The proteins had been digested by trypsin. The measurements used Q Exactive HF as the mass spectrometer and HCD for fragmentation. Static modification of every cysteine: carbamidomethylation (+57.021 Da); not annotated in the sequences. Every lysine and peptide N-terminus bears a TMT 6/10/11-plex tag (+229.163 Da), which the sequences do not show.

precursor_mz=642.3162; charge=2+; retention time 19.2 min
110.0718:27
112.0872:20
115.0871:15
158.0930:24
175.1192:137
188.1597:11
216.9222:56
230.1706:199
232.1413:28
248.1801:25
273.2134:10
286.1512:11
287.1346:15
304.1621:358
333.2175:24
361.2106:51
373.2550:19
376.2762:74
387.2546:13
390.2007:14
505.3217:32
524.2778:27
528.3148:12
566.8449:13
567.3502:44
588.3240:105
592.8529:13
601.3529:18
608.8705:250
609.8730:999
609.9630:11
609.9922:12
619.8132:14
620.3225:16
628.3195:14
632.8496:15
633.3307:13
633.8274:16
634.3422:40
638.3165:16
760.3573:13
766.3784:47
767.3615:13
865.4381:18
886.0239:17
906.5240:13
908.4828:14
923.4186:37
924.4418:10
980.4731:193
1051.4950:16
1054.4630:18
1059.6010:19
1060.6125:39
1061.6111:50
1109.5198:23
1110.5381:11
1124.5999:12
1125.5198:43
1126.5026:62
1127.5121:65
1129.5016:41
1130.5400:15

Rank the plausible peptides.
MYGGQVDER, probability 99%

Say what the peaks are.
112.0872 -> Imm-R-NH3, 158.0930 -> y(1)-NH3, 175.1192 -> y(1), 230.1706 -> tag ion, 286.1512 -> y(2)-H2O, 287.1346 -> y(2)-NH3, 304.1621 -> y(2), 333.2175 -> a(1), 361.2106 -> b(1), 524.2778 -> b(2), 638.3165 -> b(4), 760.3573 -> y(7), 766.3784 -> b(5), 865.4381 -> b(6), 923.4186 -> y(8), 980.4731 -> b(7), 1109.5198 -> b(8)

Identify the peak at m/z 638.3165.
The identity of the m/z 638.3165 peak is b(4): the first 4 residues (MYGG), charge 1+.

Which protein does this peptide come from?
Serine/threonine-protein kinase SIK3 (Sik3, M0RD40), residues 709 to 717 (other genes whose proteins hold it: 1).